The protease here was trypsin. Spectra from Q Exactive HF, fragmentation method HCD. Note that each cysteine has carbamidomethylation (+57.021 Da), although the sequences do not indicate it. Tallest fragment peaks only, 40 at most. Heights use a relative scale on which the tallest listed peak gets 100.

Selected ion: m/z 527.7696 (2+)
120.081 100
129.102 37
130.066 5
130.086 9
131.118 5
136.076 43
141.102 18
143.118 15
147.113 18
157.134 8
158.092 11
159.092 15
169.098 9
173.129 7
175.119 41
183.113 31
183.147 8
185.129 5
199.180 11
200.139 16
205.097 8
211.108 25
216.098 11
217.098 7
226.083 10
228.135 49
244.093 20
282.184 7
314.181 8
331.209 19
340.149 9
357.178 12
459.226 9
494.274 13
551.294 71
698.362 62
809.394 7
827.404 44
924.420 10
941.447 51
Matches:
1. INEFGYGVR	99%
Modified residues: none; Elemental formula: C48H71N13O14; Mass error: +0.3 ppm; Intensity explained: 74%; Bond coverage: 7 of 8; Order not fixed by the main ion series: G7-V8
Fragment assignments: {"immonium F": 120.081, "immonium Y": 136.076, "y1-NH3": 158.092, "y1": 175.119, "a2": 200.139, "int FG": 205.097, "b2-NH3": 211.108, "int NE-CO": 216.098, "int NE-H2O": 226.083, "b2": 228.135, "int NE": 244.093, "y3-NH3": 314.181, "y3": 331.209, "b3-NH3": 340.149, "b3": 357.178, "y4": 494.274, "y5": 551.294, "y6": 698.362, "y7-H2O": 809.394, "y7": 827.404, "y8-NH3": 924.420, "y8": 941.447}